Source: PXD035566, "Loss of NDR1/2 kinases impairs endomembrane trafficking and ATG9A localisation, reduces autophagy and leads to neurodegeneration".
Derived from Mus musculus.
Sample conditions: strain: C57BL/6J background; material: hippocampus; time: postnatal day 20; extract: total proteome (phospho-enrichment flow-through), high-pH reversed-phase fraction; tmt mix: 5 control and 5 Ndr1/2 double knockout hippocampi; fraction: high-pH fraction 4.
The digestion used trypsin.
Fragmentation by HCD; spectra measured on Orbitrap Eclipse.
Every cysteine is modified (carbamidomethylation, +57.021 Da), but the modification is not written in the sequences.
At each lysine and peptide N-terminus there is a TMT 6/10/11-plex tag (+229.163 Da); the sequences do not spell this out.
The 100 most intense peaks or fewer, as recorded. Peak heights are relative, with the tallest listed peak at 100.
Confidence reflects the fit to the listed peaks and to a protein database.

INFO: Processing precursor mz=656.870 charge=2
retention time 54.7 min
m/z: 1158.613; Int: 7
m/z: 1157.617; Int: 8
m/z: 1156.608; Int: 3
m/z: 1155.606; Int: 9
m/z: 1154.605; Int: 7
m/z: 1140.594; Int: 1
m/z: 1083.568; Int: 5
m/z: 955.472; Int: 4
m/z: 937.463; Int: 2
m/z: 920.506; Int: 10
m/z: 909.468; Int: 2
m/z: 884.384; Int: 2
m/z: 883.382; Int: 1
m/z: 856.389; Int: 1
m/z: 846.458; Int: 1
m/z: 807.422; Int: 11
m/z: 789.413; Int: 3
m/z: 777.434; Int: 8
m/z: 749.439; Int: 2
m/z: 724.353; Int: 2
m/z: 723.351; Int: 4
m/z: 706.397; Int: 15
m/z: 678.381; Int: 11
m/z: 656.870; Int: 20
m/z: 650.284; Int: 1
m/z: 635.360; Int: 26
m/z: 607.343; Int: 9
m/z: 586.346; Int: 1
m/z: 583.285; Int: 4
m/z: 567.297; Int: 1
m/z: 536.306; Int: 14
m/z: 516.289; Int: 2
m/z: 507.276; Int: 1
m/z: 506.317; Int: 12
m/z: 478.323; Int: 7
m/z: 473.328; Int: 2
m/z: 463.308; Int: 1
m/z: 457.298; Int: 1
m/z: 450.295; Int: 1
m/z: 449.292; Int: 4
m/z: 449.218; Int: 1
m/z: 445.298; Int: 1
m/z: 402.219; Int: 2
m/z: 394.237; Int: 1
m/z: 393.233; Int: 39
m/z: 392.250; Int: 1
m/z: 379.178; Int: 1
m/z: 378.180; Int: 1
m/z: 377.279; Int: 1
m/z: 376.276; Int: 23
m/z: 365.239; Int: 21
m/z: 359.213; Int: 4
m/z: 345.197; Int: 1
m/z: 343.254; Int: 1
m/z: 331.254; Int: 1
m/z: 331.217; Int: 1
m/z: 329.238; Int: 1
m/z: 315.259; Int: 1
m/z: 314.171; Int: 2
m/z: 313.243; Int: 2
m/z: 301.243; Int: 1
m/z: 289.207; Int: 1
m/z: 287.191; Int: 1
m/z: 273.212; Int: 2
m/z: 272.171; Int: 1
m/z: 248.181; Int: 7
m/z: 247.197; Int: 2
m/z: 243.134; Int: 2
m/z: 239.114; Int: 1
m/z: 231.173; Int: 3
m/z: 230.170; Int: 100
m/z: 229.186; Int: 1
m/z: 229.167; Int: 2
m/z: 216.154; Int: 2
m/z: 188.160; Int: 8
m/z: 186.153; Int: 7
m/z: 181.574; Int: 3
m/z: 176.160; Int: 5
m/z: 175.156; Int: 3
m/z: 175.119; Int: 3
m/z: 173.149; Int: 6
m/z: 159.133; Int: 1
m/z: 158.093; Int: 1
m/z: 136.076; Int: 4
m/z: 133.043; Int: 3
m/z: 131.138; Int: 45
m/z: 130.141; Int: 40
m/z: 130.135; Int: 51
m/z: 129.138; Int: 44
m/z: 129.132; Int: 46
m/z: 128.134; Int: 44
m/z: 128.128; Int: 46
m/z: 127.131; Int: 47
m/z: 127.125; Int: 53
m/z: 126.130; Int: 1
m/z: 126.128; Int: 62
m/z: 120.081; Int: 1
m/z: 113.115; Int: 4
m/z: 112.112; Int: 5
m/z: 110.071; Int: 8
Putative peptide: YIQ(+0.98)AACK
Probability: 99%
Molecular formula: C53[13C]8H99N11[15N]2O16S
Theoretical neutral mass: 1311.7263 Da
Intensity explained: 83%
Bonds covered: 6 of 6
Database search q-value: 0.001
Fragment matches: 126.128 tag reporter, 126.130 tag reporter, 127.125 tag reporter, 127.131 tag reporter, 128.128 tag reporter, 128.134 tag reporter, 129.132 tag reporter, 129.138 tag reporter, 130.135 tag reporter, 130.141 tag reporter, 131.138 tag reporter, 133.043 C(cam) immonium, 136.076 Y immonium, 230.170 tag ion, 231.173 tag ion+i, 243.134 internal IQ(+0.98), 314.171 internal IQ(+0.98)A, 365.239 a1, 376.276 y1, 377.279 y1+i, 393.233 b1, 394.237 b1+i, 478.323 a2, 506.317 b2, 536.306 y2, 607.343 y3, 635.360 b3, 656.870 parent²⁺, 678.381 y4, 706.397 b4, 749.439 a5, 777.434 b5, 807.422 y5, 909.468 a6, 920.506 y6, 937.463 b6